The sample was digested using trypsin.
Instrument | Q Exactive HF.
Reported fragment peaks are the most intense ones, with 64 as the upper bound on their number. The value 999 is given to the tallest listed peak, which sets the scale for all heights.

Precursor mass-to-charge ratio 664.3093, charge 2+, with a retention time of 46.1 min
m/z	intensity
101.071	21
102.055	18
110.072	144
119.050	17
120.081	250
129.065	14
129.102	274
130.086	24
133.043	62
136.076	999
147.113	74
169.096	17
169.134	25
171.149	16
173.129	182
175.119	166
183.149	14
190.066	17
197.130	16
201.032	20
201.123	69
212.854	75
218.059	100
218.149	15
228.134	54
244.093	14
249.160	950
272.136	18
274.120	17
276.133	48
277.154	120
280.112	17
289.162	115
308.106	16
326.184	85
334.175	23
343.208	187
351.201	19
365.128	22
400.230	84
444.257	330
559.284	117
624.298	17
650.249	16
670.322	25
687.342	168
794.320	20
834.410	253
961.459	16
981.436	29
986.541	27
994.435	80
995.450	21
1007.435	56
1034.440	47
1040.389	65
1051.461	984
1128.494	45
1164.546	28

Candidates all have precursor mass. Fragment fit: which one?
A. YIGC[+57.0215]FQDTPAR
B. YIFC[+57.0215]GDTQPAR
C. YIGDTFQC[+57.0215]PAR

The answer is A.

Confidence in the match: 99%
Ions assigned:
  175.12 y1
  343.21 y3
  444.26 y4
  559.28 y5
  687.34 y6
  834.41 y7
  994.44 y8
  1051.46 y9
  1164.55 y10
  277.15 b2
  334.18 b3
  326.18 y3-NH3
  670.32 y6-NH3
  1034.44 y9-NH3
  249.16 a2
  169.10 internal PA
  190.07 internal GC[+57.0215]-CO
  218.06 internal GC[+57.0215]
  244.09 internal QD
  276.13 internal FQ
  280.11 internal C[+57.0215]F-CO
  308.11 internal C[+57.0215]F
  365.13 internal GC[+57.0215]F
  101.07 imm. Q
  120.08 imm. F
  133.04 imm. C(cam)
  136.08 imm. Y